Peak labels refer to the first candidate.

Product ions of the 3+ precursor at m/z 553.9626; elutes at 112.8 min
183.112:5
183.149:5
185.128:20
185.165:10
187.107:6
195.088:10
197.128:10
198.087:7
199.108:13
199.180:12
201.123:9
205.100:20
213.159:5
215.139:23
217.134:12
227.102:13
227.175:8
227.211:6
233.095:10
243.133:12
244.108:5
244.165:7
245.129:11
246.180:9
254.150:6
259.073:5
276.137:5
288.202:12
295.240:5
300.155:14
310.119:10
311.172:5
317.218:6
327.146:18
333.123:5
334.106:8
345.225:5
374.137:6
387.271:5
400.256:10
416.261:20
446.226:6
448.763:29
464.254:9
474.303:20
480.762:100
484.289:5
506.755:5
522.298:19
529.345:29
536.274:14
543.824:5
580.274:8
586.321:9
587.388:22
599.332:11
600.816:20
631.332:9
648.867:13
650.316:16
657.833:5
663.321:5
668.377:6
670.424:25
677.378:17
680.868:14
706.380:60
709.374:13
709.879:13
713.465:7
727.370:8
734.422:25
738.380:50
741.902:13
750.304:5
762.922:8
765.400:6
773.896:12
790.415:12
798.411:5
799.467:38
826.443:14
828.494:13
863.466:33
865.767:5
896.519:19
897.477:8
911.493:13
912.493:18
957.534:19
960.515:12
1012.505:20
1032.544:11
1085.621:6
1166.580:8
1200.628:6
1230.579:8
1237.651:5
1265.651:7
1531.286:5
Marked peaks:
215.139,a2
243.133,b2
300.155,b3
345.225,y3
416.261,y4
529.345,y5
648.867,y13-CH4SO++
677.378,y14-CH4SO++
680.868,y13++
709.374,y14++
709.879,y14++ M+1
713.465,y7
741.902,y15-CH4SO++
773.896,y15++
828.494,y8
957.534,y9
1085.621,y10
Call: IEGGM(ox)AKEDAILAAVR
Reliability: 0.90
Modified residues: oxidation on M5
Share of listed intensity explained: 19%
Cleavages seen: 10 of 15
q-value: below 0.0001
From protein: Glutamine synthetase (glnA, Q8KCK4)
Protein positions: 492-507
Precursor neutral mass: 1658.866 Da
Stretches of unproven order: G4-A6, A10-I11, A14-R16
Likely also present: FPEM(ox)ISVLR, 2+, precursor 554.30. Ions: b2 245.129, y2 288.202, y3 387.271, y4 474.303, y5 587.388, y6 734.422, y7 863.466, y8 960.515

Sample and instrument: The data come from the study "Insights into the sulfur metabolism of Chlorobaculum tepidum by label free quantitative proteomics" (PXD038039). The sample analysed here came from Chlorobaculum tepidum TLS. Sample conditions: material: whole cell lysate; time: 40 hours post incubation. Proteins were proteolysed with trypsin. Tandem mass spectra were obtained by HCD.